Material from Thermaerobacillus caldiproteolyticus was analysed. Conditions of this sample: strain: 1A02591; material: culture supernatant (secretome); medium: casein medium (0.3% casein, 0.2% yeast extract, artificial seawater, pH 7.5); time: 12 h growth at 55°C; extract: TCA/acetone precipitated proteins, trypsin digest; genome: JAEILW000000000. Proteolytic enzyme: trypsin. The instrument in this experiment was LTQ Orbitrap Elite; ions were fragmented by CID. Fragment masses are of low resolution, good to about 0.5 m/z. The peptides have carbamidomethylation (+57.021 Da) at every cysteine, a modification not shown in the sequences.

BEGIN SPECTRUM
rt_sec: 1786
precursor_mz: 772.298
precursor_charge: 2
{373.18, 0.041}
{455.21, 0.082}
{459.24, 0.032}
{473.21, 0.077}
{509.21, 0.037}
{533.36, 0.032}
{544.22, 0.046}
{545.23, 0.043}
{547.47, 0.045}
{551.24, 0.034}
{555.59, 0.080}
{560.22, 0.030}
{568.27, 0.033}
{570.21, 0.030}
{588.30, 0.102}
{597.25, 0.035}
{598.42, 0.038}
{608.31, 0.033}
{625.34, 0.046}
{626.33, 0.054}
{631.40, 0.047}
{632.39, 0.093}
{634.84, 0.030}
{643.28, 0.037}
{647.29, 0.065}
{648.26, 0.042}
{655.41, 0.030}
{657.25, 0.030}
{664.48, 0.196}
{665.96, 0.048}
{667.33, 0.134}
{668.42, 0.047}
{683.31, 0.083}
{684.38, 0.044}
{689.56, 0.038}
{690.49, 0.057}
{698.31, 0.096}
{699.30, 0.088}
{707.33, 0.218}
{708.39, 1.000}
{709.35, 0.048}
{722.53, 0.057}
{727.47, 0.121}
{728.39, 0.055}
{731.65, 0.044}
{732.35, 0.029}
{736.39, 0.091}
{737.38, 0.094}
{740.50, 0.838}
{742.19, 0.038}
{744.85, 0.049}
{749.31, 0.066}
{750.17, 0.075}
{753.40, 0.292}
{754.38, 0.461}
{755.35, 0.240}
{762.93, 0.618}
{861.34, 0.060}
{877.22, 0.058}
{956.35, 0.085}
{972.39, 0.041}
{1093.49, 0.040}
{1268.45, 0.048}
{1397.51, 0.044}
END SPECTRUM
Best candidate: TDM[Oxidation]SHCEPYMEK
Conf.: very strong, 98%
Elemental formula: C62H94N16O24S3
Monoisotopic mass: 1542.5789 Da
Matched intensity: 21%
Bonds covered: 6 of 11
Protein's organism: Thermaerobacillus caldiproteolyticus
Marked peaks: 547.47 y8++; 560.22 a5+; 588.30 b5+; 664.48 y10++; 667.33 y5+; 668.42 y5+ M+1; 762.93 prec-H2O++; 877.22 b7+; 956.35 y7+ or b8-H2O+; 1093.49 y8+; 1268.45 b10+; 1397.51 b11+